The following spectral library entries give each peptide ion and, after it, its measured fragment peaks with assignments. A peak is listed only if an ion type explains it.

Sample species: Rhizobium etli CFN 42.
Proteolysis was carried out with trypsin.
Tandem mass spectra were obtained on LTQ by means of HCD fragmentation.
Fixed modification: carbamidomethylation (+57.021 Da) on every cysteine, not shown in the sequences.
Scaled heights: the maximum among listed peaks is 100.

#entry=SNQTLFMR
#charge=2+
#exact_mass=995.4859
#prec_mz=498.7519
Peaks
(120.082;7) [imm F]
(158.093;3) [y(1)-NH3]
(174.088;7) [a(2)]
(175.120;25) [y(1)]
(184.073;3) [b(2)-H2O]
(185.057;17) [b(2)-NH3]
(202.083;37) [b(2)]
(212.104;3) [int QT-H2O]
(215.140;3) [int TL]
(230.115;4) [int QT]
(233.166;1) [int LF-CO]
(243.110;5) [int NQ]
(261.161;2) [int LF]
(289.134;5) [y(2)-NH3]
(306.161;28) [y(2)]
(312.132;3) [b(3)-H2O]
(313.116;14) [b(3)-NH3]
(330.142;10) [b(3)]
(362.209;2) [int TLF]
(389.209;28) [y(6)-H2O^2+]
(398.214;2) [y(6)^2+]
(413.179;5) [b(4)-H2O]
(414.163;8) [b(4)-NH3]
(431.190;4) [b(4)]
(436.203;5) [y(3)-NH3]
(446.230;2) [y(7)-H2O^2+]
(453.230;72) [y(3)]
(526.265;2) [b(5)-H2O]
(566.314;73) [y(4)]
(649.354;4) [y(5)-H2O]
(650.342;2) [y(5)-NH3]
(667.363;100) [y(5)]
(777.411;12) [y(6)-H2O]
(778.396;21) [y(6)-NH3]
(795.421;75) [y(6)]
(892.440;2) [y(7)-NH3]
(909.466;2) [y(7)]
//
Probability: 99%